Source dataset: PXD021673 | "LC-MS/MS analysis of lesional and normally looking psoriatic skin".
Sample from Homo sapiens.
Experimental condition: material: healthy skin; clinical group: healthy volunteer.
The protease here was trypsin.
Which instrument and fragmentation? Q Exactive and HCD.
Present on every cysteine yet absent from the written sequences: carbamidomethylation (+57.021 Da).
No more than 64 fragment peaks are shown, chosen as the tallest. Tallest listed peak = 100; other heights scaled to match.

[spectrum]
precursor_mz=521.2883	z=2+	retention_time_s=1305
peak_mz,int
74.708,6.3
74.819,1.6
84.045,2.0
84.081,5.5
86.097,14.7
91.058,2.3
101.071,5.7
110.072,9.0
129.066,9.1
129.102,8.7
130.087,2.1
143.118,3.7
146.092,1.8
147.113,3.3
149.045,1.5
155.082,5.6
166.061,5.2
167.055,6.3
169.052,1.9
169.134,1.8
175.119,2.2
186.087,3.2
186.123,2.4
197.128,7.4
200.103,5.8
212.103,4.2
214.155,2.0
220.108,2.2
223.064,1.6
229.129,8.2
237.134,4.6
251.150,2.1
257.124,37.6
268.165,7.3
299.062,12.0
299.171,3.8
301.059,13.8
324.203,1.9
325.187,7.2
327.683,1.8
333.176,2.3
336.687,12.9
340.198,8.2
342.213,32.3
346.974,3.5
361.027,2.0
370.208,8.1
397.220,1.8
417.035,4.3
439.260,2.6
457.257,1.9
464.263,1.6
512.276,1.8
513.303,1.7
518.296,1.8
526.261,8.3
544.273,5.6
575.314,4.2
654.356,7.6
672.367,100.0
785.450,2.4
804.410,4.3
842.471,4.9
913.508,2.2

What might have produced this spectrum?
{"GAAGIPGGKGEK": "confident, 99%"}

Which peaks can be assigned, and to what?
y1	147.11
y3	333.18
y5	518.30
y6	575.31
y7	672.37
y7^2	336.69
y8	785.45
y9	842.47
y10	913.51
y10^2	457.26
b2	129.07
b3	200.10
b4	257.12
b5	370.21
y1-H2O	129.10
y1-NH3	130.09
y7-H2O	654.36
y7-H2O^2	327.68
a2	101.07
a4	229.13
a5	342.21
internal PG	155.08
internal GK	186.12
internal PGG	212.10
internal GIP	268.17
internal GIPG	325.19
internal PGGK	340.20
internal PGGKG	397.22
internal PGGKGE	526.26
immonium E-H2O	84.05
immonium K-NH3	84.08
immonium L/I	86.10

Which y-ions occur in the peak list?
y1, y3, y5, y6, y7, y8, y9 and y10.

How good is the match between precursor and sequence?
Expected m/z 521.2880; deviation +0.6 ppm.

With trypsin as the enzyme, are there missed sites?
1, namely after K9.

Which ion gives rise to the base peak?
The ion y7 gives the peak at m/z 672.367; it corresponds to the last 7 residues (PGGKGEK), charge 1+.